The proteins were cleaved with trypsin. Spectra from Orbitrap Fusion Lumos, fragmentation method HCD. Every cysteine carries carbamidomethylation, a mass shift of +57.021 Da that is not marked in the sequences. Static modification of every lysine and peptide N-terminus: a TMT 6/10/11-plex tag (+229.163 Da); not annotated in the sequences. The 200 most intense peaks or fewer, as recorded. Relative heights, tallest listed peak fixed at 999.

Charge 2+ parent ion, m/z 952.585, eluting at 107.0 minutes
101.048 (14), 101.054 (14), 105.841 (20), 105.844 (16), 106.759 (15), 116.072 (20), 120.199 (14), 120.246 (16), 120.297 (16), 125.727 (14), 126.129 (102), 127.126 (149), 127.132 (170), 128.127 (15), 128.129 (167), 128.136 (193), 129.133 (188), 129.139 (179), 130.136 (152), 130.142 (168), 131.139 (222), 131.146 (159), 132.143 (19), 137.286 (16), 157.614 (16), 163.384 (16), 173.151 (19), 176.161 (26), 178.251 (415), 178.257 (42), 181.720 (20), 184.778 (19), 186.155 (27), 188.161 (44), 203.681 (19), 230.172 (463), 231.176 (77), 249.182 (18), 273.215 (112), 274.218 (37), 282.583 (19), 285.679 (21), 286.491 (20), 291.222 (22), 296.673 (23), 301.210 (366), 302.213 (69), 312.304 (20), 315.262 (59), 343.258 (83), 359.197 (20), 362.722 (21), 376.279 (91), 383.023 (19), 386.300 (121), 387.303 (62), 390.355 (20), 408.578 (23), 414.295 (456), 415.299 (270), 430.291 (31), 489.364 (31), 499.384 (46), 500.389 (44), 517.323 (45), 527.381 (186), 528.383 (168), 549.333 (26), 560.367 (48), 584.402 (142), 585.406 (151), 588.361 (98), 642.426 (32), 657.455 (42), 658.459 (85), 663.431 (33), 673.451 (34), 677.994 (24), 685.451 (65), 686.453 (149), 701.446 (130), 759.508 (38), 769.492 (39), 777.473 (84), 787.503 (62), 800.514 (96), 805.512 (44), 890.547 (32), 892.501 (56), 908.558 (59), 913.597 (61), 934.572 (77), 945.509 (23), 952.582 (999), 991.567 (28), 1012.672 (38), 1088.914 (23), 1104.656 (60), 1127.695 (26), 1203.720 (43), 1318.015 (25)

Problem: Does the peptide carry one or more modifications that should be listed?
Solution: None to report.

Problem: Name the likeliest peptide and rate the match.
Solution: LSSAIVLVDNSSLK
Estimated confidence: 99%

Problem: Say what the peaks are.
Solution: 376.28 y1, 489.36 y2, 663.43 y4, 777.47 y5, 892.50 y6, 991.57 y7, 1104.66 y8, 1203.72 y9, 343.26 b1, 430.29 b2, 517.32 b3, 588.36 b4, 701.45 b5, 800.51 b6, 913.60 b7, 1012.67 b8, 1127.70 b9, 315.26 a1, 560.37 a4, 673.45 a5, 952.58 precursor^2, 359.20 int(SSAI), 230.17 whole tag, 126.13 tag reporter, 127.13 tag reporter, 127.13 tag reporter, 128.13 tag reporter, 128.13 tag reporter, 128.14 tag reporter, 129.13 tag reporter, 129.14 tag reporter, 130.14 tag reporter, 130.14 tag reporter, 131.14 tag reporter, 131.15 tag reporter, 132.14 tag reporter+i, 231.18 whole tag+i

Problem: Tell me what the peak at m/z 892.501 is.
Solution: The ion y6 gives the peak at m/z 892.501; it corresponds to the last 6 residues (DNSSLK), charge 1+.

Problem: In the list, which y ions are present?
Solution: y1, y2, y4, y5, y6, y7, y8 and y9.

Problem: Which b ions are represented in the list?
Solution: b1, b2, b3, b4, b5, b6, b7, b8 and b9.

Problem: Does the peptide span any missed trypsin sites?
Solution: Missed sites: 0.